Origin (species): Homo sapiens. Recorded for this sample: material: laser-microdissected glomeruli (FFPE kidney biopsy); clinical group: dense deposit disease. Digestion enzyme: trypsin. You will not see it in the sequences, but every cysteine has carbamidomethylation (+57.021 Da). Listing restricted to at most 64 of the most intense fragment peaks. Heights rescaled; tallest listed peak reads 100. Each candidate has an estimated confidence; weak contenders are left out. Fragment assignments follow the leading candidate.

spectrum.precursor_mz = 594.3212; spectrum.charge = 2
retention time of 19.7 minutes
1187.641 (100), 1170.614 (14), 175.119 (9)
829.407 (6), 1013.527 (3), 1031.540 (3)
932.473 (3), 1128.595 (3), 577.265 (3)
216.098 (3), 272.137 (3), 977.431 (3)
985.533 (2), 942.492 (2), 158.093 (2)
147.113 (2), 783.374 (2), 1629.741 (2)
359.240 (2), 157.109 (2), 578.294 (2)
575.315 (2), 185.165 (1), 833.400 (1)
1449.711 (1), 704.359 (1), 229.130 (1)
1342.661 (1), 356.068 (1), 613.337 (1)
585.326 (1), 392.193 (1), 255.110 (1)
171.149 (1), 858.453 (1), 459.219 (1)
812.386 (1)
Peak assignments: 175.119 y1+ | 359.240 y3+ | 575.315 y5+ | 704.359 y6+ | 833.400 y7+ | 932.473 y8+ | 1031.540 y9+ | 613.337 b5+ | 829.407 b7+ | 942.492 b8+ | 1013.527 b9+ | 157.109 y1-H2O+ | 158.093 y1-NH3+ | 229.130 y2-NH3+ | 812.386 b7-NH3+ | 985.533 a9+ | 1187.641 precursor+
Leading candidate: RVVEESELAR (0.99)
Chemical formula: C49H86N16O18
Calculated mass: 1186.6306 Da
Intensity explained: 76%
Cleavages seen: 8 of 9
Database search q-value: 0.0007
Protein match: Complement component C9 (C9, P02748)
Taxon: Homo sapiens
Neutral mass: 1186.628 Da
Termini: one end was not made by the enzyme